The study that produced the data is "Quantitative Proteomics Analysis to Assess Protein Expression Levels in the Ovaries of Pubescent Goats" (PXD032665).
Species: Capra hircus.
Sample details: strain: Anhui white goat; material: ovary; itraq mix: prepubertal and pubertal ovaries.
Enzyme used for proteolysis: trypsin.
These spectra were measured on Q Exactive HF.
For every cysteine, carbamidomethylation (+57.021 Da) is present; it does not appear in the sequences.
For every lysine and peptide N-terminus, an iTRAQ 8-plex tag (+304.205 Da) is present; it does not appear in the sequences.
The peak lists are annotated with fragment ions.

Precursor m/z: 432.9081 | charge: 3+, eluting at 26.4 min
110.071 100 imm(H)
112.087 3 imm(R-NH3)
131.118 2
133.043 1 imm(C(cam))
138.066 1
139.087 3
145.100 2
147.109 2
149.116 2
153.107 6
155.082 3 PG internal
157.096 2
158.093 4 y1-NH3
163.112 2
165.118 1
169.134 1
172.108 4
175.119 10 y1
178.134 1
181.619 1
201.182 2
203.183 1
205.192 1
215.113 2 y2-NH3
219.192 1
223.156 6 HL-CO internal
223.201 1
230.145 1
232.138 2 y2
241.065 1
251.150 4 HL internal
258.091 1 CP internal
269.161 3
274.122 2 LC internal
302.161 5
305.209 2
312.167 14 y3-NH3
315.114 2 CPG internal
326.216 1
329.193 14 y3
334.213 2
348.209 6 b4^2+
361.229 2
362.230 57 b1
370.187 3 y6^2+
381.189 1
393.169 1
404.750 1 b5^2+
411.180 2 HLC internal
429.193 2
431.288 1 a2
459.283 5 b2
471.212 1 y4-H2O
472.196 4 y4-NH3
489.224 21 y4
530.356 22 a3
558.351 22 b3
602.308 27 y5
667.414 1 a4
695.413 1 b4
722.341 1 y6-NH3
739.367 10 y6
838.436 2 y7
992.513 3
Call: GPVHLCPGR - secure
PTMs: only the fixed ones
Molecular formula: C49[13C]7H93N18[15N]O14S
Intensity explained: 85%